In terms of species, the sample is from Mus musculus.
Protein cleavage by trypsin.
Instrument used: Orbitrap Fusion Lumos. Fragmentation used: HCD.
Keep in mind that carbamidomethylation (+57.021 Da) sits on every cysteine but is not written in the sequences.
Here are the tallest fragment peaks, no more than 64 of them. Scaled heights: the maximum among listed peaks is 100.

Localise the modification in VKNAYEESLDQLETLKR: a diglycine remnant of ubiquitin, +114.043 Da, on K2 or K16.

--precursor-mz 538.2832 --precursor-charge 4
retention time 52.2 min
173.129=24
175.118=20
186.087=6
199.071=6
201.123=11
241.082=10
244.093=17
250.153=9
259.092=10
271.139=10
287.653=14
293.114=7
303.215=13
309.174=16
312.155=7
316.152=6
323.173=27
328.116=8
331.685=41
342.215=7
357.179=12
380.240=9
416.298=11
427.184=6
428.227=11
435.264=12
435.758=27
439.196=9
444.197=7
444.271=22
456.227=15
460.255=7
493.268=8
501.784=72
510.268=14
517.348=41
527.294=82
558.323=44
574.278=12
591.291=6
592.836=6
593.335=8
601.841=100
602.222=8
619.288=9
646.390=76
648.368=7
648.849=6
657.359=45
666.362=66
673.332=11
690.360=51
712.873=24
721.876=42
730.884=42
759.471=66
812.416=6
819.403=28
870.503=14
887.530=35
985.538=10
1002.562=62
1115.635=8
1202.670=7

K2 is the site: VK[GG]NAYEESLDQLETLKR. Ion(s) b4 at 527.294, y10(2+) at 601.841 and y5 at 646.390: match for K2, no match for K16.

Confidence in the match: 0.99
Annotated peaks:
m/z 601.841: y10(2+)
m/z 527.294: b4
m/z 646.390: y5
m/z 501.784: y8(2+)
m/z 666.362: y11(2+)
m/z 759.471: y6
m/z 1002.562: y8
m/z 690.360: b5
m/z 657.359: y11-H2O(2+)
m/z 558.323: y9(2+)
m/z 730.884: y12(2+)
m/z 721.876: y12-H2O(2+)
m/z 517.348: y4
m/z 887.530: y7
m/z 819.403: b6
m/z 435.758: y7-NH3(2+)
m/z 173.129: int. SL-CO
m/z 444.271: y7(2+)
m/z 175.118: y1
m/z 244.093: int. DQ
m/z 870.503: y7-NH3
m/z 510.268: b4-NH3
m/z 303.215: y2
m/z 435.264: y7-H2O(2+)
m/z 357.179: int. LDQ
m/z 201.123: int. SL
m/z 673.332: b5-NH3
m/z 428.227: int. K[GG]NA
m/z 416.298: y3
m/z 259.092: int. EE
m/z 241.082: int. EE-H2O
m/z 985.538: y8-NH3
m/z 380.240: y6(2+)
m/z 593.335: y10-NH3(2+)
m/z 1115.635: y9
m/z 493.268: y8-NH3(2+)
m/z 342.215: b2
m/z 293.114: int. YE
m/z 1202.670: y10
m/z 591.291: int. K[GG]NAY
m/z 186.087: int. NA
m/z 316.152: int. SLD
m/z 592.836: y10-H2O(2+)
m/z 812.416: y13(2+)